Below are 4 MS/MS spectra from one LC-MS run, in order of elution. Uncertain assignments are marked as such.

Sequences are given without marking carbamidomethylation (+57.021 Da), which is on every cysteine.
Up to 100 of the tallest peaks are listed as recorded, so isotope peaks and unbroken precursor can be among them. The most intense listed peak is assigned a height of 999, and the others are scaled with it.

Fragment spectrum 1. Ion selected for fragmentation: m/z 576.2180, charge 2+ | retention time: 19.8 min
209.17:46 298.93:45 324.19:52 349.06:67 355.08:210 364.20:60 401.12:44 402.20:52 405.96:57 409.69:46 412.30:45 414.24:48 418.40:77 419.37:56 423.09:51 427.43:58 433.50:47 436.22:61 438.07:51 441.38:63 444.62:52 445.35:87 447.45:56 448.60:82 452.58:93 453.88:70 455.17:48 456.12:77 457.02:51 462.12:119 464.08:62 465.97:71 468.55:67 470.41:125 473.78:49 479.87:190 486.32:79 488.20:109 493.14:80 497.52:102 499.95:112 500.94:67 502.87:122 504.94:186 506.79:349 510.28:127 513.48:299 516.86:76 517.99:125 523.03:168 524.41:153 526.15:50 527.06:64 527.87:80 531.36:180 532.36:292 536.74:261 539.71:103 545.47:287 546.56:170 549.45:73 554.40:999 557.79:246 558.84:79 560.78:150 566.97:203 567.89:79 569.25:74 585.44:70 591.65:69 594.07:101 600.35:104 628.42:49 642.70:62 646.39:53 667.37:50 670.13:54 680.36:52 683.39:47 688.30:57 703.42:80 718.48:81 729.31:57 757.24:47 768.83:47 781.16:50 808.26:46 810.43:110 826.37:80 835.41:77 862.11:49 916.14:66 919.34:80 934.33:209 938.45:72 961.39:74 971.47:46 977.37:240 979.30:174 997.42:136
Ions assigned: no assignments
Candidate: unidentified
Precursor neutral mass: 1150.421 Da

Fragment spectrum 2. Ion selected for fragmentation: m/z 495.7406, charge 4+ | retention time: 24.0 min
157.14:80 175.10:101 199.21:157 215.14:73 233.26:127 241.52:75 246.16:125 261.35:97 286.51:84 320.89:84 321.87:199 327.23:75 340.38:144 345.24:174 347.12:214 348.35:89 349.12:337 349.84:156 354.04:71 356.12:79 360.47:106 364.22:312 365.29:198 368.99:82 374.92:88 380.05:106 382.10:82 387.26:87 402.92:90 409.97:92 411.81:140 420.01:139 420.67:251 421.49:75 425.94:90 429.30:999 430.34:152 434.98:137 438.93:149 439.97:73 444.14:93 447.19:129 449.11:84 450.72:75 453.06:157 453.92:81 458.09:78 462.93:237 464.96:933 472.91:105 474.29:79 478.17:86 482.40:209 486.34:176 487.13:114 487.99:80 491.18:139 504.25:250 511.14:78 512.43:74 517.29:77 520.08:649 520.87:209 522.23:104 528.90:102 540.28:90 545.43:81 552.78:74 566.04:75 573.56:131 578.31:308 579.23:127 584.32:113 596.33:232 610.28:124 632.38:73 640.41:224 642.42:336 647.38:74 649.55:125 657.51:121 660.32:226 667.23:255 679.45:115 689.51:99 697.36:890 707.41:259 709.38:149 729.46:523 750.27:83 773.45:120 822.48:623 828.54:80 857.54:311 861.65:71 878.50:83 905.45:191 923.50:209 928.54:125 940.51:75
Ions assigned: no assignments
Candidate: no peptide assigned
Precursor neutral mass: 1978.933 Da

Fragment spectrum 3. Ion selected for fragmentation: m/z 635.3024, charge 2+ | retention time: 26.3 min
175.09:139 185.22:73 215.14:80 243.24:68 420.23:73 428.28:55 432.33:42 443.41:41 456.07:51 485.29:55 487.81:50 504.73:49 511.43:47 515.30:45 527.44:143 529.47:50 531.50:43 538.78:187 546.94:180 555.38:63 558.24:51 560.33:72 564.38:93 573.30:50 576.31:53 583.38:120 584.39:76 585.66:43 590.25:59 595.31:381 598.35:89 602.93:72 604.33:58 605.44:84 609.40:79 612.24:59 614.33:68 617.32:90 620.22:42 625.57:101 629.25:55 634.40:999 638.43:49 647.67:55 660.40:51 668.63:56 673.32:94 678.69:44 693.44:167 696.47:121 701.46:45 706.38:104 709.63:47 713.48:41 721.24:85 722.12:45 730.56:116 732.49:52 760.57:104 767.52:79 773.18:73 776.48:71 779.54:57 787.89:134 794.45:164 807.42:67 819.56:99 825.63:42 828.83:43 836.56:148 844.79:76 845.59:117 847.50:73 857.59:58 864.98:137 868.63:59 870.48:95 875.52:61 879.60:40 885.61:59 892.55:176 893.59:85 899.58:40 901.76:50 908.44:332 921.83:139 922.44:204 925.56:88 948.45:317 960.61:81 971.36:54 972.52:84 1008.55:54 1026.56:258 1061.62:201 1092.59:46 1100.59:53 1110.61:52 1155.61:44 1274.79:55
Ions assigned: no assignments
Candidate: no reliable match
Precursor neutral mass: 1268.590 Da

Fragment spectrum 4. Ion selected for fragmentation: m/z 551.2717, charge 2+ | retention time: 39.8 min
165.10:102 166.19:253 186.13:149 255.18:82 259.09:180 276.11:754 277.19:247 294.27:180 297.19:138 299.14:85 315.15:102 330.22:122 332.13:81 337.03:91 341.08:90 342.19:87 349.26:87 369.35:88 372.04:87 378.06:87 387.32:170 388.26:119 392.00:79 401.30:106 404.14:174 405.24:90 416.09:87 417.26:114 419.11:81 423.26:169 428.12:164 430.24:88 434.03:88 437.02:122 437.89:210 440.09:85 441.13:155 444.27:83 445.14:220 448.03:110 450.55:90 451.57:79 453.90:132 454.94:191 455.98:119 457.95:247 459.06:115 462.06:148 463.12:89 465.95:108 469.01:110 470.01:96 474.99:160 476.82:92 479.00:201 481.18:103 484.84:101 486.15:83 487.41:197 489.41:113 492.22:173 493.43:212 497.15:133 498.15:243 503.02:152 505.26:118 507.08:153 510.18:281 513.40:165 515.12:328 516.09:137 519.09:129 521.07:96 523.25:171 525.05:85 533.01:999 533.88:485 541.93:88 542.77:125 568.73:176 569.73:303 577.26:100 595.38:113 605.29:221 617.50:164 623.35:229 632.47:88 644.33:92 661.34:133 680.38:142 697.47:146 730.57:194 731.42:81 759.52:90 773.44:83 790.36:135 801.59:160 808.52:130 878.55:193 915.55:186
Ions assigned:
m/z 276.11: b2
m/z 510.18: b4
m/z 166.19: y1
m/z 623.35: b5
m/z 605.29: b5-H2O
m/z 294.27: y2
m/z 259.09: b2-NH3
m/z 492.22: b4-H2O
m/z 423.26: b3
m/z 680.38: b6
m/z 790.36: b7-H2O
Candidate: FQFSLGQQF (confidence 90%)
Intensity explained: 17%
Bond coverage: 7 of 8
Precursor neutral mass: 1100.529 Da

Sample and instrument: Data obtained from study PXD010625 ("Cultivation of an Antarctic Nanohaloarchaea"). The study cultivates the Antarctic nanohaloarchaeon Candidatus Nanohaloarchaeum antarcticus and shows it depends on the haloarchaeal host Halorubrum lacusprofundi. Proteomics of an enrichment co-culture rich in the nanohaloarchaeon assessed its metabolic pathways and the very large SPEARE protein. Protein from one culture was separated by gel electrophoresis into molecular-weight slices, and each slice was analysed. The sample: run type: fraction series; organism: Candidatus Nanohaloarchaeum antarcticus with Halorubrum lacusprofundi (enrichment co-culture); material: cells (whole cell protein extract); extract: SDS-PAGE gel slice, in-gel trypsin digest; fraction: gel slice 95-175 kDa. For digestion, trypsin was used. The mass spectrometer was Orbitrap Fusion Lumos. Fragments were measured at unit resolution, so match them within 0.5 m/z.